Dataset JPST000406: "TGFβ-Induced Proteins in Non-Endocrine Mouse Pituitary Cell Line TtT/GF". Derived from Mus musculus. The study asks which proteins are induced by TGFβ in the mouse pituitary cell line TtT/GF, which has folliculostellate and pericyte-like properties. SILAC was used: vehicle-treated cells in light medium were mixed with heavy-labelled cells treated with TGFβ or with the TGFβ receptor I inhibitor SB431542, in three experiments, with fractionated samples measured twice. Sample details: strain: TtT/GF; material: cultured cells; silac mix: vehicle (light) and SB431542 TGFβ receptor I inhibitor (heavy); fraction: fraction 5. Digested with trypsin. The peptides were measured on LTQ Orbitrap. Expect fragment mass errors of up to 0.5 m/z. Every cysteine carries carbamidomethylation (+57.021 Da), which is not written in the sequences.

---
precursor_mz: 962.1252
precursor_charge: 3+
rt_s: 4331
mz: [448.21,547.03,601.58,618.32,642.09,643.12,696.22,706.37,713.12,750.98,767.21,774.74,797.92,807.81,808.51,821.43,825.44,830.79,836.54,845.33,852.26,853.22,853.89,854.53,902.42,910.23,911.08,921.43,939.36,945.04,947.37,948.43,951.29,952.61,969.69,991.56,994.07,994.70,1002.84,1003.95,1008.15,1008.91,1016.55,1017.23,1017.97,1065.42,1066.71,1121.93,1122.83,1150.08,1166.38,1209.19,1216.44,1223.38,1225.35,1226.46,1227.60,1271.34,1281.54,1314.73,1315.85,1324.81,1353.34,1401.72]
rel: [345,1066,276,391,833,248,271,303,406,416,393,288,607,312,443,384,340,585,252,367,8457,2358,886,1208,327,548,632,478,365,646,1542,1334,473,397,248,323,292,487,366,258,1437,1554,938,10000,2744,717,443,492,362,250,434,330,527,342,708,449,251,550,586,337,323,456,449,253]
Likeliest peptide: YYLIHQEPPENFQCNVPLGMESGR[Label:13C(6)] (confidence 0.99)
Error: +4.2 ppm
Bonds covered: 9 of 23
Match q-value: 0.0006
Residues whose order the peaks leave open: Y1-I4, H5-E7, P8-E10, N11-F12, P17-L18, G19-R24
Explained peaks: 642.09: y6 | 643.12: y6 isotope | 807.81: y14++ | 852.26: y8 | 853.22: y8 isotope | 910.23: b14++ | 947.37: b7 | 951.29: y9 | 1017.23: b16++ | 1121.93: b18++ | 1166.38: y20++ | 1225.35: y11 | 1226.46: y11 isotope | 1353.34: y12